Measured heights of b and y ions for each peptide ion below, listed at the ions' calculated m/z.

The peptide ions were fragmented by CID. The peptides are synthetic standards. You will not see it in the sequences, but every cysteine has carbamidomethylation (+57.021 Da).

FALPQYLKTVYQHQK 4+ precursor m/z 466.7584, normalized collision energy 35
219.113	13	b2
332.197	3	b3
412.230	4	y3
452.238	2	y7++
479.261	2	y11+++
511.612	94	y12+++
516.285	1	y8++
549.307	100	y13+++
572.827	15	y9++
654.359	6	y10++
703.352	2	y5
718.388	3	y11++
766.915	9	y12++

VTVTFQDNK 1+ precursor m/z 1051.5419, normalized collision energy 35
376.183	11	y3
401.239	7	b4
504.241	31	y4
548.308	10	b5
651.310	58	y5
676.366	12	b6
752.357	100	y6
791.393	42	b7
851.426	52	y7
905.436	18	b8
952.473	14	y8

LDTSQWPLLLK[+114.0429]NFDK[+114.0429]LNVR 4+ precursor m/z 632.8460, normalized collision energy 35
229.118	10	b2
274.187	1	y2
330.166	3	b3
372.230	5	y5++
373.868	7	y8+++
388.230	7	y3
417.198	2	b4
429.743	3	y6++
492.276	11	y10+++
501.314	9	y4
503.277	12	y7++
529.970	16	y11+++
545.257	10	b5
560.299	15	y8++
567.665	5	y12+++
600.016	78	y13+++
662.042	24	y14+++
676.690	3	b15+++
681.368	33	y9++
704.729	14	y15+++
705.393	8	b11++
714.385	7	b16+++
731.336	10	b6
733.739	8	y16+++
737.910	28	y10++
743.452	6	y5
752.399	5	b17+++
762.414	18	b12++
767.422	100	y17+++
785.422	3	b18+++
794.452	56	y11++
805.764	12	y18+++
828.389	10	b7
835.949	23	b13++
850.994	13	y12++
858.479	3	y6
893.462	4	b14++
899.520	63	y13++
941.473	5	b8
992.560	18	y14++
1005.548	2	y7
1014.531	1	b15++
1054.557	3	b9
1056.589	4	y15++
1119.591	2	y8
1150.629	1	y17++
1177.629	1	b18++

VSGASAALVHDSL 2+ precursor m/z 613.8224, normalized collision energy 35
187.108	4	b2
219.134	3	y2
244.129	4	b3
315.166	13	b4
334.161	4	y3
402.198	4	b5
413.227	2	y8++
447.246	4	b10++
456.743	6	y9++
471.220	64	y4
473.235	19	b6
492.261	5	y10++
504.759	12	b11++
520.772	6	y11++
544.273	18	b7
548.275	100	b12++
564.288	17	y12++
570.288	65	y5
657.357	25	b8
683.372	53	y6
754.409	75	y7
756.425	30	b9
825.446	44	y8
893.484	15	b10
912.479	69	y9
983.516	9	y10
1008.511	10	b11
1040.537	36	y11
1095.543	7	b12
1127.569	9	y12